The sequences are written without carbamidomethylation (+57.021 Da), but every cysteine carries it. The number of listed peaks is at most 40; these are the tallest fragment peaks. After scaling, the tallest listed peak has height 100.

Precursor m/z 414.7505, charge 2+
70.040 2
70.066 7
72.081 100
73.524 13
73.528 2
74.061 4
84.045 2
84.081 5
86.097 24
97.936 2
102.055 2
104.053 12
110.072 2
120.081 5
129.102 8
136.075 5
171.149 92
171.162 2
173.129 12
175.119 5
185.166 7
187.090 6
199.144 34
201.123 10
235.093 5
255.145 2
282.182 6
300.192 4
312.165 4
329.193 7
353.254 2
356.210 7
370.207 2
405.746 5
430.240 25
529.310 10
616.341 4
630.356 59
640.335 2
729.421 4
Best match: VVTVTGPR, secure, 99%
Error: -0.1 ppm; Matched intensity: 78%; Cleavages seen: 6 of 7; Protein: Large ribosomal subunit protein uL6 (NEMVEDRAFT_v1g242566, A7S3C2); Species: Nematostella vectensis; Observed mass: 827.486 Da
Matched peaks: 175.119 [y(1)], 329.193 [y(3)], 430.240 [y(4)], 529.310 [y(5)], 630.356 [y(6)], 729.421 [y(7)], 199.144 [b(2)], 300.192 [b(3)], 255.145 [y(2)-NH3], 312.165 [y(3)-NH3], 356.210 [y(7)-H2O^2+], 282.182 [b(3)-H2O], 171.149 [a(2)], 405.746 [prec-H2O^2+], 173.129 [int. VT-CO], 201.123 [int. VT], 70.066 [imm P], 72.081 [imm V], 74.061 [imm T]

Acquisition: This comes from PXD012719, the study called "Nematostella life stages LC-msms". Sample origin: Nematostella vectensis. Digested with trypsin. MS instrument: Q Exactive | fragmentation: HCD.